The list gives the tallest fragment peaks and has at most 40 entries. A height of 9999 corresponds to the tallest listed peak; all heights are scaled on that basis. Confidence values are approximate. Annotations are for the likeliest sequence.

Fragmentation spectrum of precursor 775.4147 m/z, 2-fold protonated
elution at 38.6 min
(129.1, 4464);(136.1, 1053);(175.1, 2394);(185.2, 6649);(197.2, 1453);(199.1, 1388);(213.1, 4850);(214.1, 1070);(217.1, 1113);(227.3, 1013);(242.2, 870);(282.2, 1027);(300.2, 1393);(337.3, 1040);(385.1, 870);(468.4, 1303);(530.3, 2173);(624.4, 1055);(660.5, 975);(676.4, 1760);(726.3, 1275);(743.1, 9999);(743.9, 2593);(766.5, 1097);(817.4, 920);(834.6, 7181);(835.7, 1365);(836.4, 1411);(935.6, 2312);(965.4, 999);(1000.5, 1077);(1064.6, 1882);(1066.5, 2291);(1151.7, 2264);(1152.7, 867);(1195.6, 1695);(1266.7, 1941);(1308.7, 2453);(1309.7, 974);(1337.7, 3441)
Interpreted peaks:
- 624.4: y5+
- 834.6: y7+ +PL
- 935.6: y8+ +T
- 1064.6: y9+ +E
- 1151.7: y10+ +S
- 1266.7: y11+ +D
- 1337.7: y12+ +A
- 726.3: y13++ +L
- 213.1: b2+ +VL
- 129.1: y1-H2O+
- 817.4: y7-NH3+
- 660.5: y12-H2O++
- 1066.5: b11-H2O+
- 185.2: a2+
- 468.4: y8++ or b5-H2O+
- 766.5: parent-H2O++
- 136.1: imm Y
- 835.7: y7+ isotope
- 1152.7: y10+ isotope
Matches:
  VLADSETPLSAYRK	almost certain
Mods: none; Formula: C68H112N18O23; Monoisotopic mass: 1548.8148 Da; Error: +0.0 ppm; Explained intensity: 55%; Backbone bonds with an ion: 8 of 13; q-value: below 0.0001; Taxon: Mycolicibacterium smegmatis; Residues the ladder does not order: P8-L9, S10-K14

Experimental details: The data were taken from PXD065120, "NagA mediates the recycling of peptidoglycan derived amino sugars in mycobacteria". Derived from Mycolicibacterium smegmatis. Sample conditions: material: whole cells; medium: Middlebrook 7H9; time: mid-exponential phase (OD600 0.8); genotype: nagA deletion mutant. Enzymatic digestion was performed using trypsin. Measurements were performed with Orbitrap Fusion as the instrument. Fragment tolerance: 0.5 m/z.